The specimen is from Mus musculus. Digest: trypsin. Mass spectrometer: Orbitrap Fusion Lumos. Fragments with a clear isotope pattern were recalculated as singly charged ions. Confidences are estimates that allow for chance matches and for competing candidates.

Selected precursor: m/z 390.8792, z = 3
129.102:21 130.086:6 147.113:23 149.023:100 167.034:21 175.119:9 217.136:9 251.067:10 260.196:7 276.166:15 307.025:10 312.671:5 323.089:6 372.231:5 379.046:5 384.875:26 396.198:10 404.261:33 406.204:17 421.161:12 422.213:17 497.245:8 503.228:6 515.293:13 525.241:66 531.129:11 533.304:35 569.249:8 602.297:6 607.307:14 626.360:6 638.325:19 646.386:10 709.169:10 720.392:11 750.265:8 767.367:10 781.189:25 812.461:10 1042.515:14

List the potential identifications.
[-17.0265]-QRQELEKTR
How sure: 0.99

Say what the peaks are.
175.119 -> y1, 276.166 -> y2, 404.261 -> y3, 533.304 -> y4, 646.386 -> y5, 396.198 -> b3, 525.241 -> b4, 638.325 -> b5, 767.367 -> b6, 515.293 -> y4-H2O, 497.245 -> a4, 384.875 -> precursor-H2O+++

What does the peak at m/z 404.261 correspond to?
m/z 404.261 is due to y3, that is, the last 3 residues (KTR), charge 1+.